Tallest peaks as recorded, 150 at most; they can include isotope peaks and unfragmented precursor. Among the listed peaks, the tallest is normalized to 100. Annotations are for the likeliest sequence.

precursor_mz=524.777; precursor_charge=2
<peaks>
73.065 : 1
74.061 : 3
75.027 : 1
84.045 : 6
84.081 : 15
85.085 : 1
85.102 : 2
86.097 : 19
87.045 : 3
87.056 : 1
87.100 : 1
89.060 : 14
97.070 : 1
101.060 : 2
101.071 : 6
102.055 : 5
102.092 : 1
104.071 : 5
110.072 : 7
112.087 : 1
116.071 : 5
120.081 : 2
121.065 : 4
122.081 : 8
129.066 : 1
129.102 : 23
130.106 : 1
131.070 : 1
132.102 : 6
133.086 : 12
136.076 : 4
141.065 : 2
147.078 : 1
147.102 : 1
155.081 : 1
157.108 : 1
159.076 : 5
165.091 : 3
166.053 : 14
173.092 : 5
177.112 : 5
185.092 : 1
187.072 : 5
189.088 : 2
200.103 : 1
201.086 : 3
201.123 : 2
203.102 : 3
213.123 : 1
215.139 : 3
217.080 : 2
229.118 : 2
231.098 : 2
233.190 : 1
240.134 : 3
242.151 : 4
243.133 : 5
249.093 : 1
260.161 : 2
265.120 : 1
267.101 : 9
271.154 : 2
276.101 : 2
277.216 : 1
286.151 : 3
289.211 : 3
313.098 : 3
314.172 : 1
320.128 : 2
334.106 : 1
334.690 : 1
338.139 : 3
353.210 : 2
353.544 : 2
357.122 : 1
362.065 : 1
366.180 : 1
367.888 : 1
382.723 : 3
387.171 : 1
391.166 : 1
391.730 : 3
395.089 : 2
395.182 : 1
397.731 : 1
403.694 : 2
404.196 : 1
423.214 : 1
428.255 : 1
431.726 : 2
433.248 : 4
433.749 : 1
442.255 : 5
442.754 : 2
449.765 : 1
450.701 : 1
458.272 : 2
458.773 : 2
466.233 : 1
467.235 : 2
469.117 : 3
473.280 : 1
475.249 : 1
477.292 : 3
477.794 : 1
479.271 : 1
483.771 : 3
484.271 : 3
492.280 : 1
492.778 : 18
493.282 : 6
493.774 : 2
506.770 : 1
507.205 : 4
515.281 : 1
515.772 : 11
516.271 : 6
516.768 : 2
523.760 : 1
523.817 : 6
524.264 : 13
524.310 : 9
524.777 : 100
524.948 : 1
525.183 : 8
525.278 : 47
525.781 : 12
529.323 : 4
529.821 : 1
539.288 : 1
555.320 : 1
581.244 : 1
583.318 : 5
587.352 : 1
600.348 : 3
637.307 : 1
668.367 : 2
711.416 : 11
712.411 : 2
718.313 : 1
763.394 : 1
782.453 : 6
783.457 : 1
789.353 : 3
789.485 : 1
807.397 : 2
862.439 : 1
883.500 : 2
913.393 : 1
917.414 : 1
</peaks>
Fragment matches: 166.053 (y1) | 267.101 (y2) | 338.139 (y3) | 466.233 (y4) | 286.151 (b2) | 583.318 (b5) | 711.416 (b6) | 782.453 (b7) | 391.730 (b7++) | 883.500 (b8) | 442.255 (b8++) | 203.102 (y2-CH4SO) | 249.093 (y2-H2O) | 320.128 (y3-H2O) | 366.180 (b3-NH3) | 382.723 (b7-H2O++) | 433.248 (b8-H2O++) | 492.778 (prec-CH4SO++) | 515.772 (prec-H2O++) | 524.777 (prec++) | 74.061 (Imm-T) | 84.045 (Imm-E-H2O) | 84.081 (Imm-K-NH3) | 86.097 (Imm-L/I) | 102.055 (Imm-E) | 112.087 (Imm-R-NH3) | 85.085 (Imm-K-NH3 isotope) | 87.100 (Imm-L/I isotope) | 433.749 (b8-H2O++ isotope) | 442.754 (b8++ isotope) | 493.282 (prec-CH4SO++ isotope) | 516.271 (prec-H2O++ isotope) | 516.768 (prec-H2O++ 2nd isotope) | 525.278 (prec++ isotope) | 525.781 (prec++ 2nd isotope) | 783.457 (b7 isotope)
Ranked matches:
1. REPSLKATM(ox)	firm
Calculated mass: 1047.5383 Da
Share of listed intensity explained: 52%
Neutral mass: 1047.539 Da
Probably co-isolated: GEM(ox)QKQAQL [z=2] - 132.102 (y1) | 187.072 (b2) | 260.161 (y2) | 334.106 (b3) | 587.352 (y5) | 789.353 (b7) | 917.414 (b8)

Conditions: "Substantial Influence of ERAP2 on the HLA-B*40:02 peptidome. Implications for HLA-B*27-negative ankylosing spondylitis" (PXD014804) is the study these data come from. Biological source: Homo sapiens. The sample: strain: HMy2.C1R transfected with HLA-B*40:02; material: B lymphoblastoid cells; extract: HLA class I-bound peptides (W6/32 immunoaffinity, acid elution). No protease was added before measurement. MS/MS on Q Exactive, fragmentation by HCD.